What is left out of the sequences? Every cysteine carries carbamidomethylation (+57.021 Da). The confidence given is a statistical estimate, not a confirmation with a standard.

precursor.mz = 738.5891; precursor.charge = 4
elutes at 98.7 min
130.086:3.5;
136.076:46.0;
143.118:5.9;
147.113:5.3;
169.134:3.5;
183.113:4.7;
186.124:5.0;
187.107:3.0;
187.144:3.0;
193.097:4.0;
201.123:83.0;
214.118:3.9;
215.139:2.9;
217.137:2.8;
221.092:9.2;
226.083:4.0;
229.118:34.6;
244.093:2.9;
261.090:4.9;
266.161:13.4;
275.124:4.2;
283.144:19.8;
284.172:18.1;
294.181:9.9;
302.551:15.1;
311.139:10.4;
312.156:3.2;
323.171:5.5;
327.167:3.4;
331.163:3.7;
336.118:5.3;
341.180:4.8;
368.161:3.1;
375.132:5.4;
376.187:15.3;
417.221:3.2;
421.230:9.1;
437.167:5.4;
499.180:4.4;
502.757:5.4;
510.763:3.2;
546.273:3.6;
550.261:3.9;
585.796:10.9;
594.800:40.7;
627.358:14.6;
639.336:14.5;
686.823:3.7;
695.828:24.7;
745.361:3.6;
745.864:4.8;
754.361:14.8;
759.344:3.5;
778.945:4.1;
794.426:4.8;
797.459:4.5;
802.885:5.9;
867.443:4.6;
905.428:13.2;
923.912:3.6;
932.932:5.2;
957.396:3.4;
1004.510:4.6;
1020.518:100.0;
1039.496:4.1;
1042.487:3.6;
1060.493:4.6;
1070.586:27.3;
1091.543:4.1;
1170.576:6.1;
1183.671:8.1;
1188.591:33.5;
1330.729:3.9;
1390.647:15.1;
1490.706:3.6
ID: DLFYGYDTLMENVSDPSHIDFAHHK
Match confidence: high
Runners-up: n/a
Modifications: none | Molecular formula: C133H187N33O42S | Calculated mass: 2950.3232 Da | Error: +1.4 ppm | Cleavages seen: 14 of 24 | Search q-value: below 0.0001 | Protein: Rieske domain-containing protein (KK1_022243, A0A151TNL8) | Protein's organism: Cajanus cajan | Order taken from the database: D1-L2, Y4-D7, T8-N12, S14-D15, F21-A22
Peaks accounted for:
  130.086 y1-NH3
  136.076 imm(Y)
  147.113 y1
  186.124 internal NV-CO
  187.107 internal VS
  187.144 internal TL-CO
  193.097 internal YG-CO
  201.123 a2
  214.118 internal NV
  215.139 internal TL
  221.092 internal YG
  226.083 internal EN-H2O
  229.118 b2
  244.093 internal EN
  261.090 internal ME
  266.161 y2-H2O
  275.124 internal HH
  283.144 internal FY-CO
  284.172 y2
  311.139 internal FY
  336.118 internal GYD
  368.161 internal FYG
  375.132 internal MEN
  376.187 b3
  421.230 y3
  437.167 internal GYDT
  499.180 internal YGYD
  502.757 y8²⁺
  546.273 y9²⁺
  550.261 internal PSHID
  585.796 y10-H2O²⁺
  594.800 y10²⁺
  639.336 y5
  686.823 y12-H2O²⁺
  695.828 y12²⁺
  745.361 y13²⁺
  745.864 y13²⁺ 13C
  754.361 y6
  867.443 y7
  923.912 y16-NH3²⁺
  957.396 b8-H2O
  1004.510 y8
  1039.496 y18²⁺
  1091.543 y9
  1170.576 y10-H2O
  1188.591 y10
  1390.647 y12

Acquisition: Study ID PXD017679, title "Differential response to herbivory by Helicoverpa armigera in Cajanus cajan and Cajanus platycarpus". Origin (species): Cajanus cajan. Leaf proteomes of pod borer susceptible Cajanus cajan and resistant wild relative Cajanus platycarpus are compared after Helicoverpa armigera herbivory. The design likely includes control and herbivore-fed leaves at time points such as 96 h. Conditions of this sample: material: leaf. Digestion protease: trypsin. Measured on Q Exactive HF.